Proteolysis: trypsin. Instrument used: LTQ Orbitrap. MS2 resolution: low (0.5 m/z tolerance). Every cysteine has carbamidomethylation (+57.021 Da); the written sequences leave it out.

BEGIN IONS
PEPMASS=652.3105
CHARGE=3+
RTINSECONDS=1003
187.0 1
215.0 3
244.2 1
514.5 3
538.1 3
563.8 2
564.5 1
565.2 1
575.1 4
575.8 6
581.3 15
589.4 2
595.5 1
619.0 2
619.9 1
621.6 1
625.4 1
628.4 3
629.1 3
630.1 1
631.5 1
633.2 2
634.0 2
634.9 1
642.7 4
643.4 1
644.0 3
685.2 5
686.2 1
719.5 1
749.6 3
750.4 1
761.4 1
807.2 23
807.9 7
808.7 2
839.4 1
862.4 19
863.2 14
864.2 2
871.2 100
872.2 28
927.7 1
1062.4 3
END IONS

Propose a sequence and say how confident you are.
1) TLQDELEVTEGM[Oxidation]RFDR 0.99

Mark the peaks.
- 514.5: y8^2
- 563.8: y9^2
- 628.4: y10^2
- 685.2: y11^2
- 749.6: y12^2
- 807.2: y13^2
- 871.2: y14^2
- 581.3: y14^3
- 215.0: b2

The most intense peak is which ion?
The annotation at m/z 871.2 is y14^2, which stands for the last 14 residues (QDELEVTEGMRFDR), charge 2+.

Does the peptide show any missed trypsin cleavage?
Cleavage was missed after R13, for a total of 1.

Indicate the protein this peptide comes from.
Heat shock protein 60 (Antigen HIS-62) (LEL_02985, A0A168IP84, Akanthomyces lecanii), residues 214 to 229.

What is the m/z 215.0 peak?
For m/z 215.0, the assignment is b2: the first 2 residues (TL), charge 1+.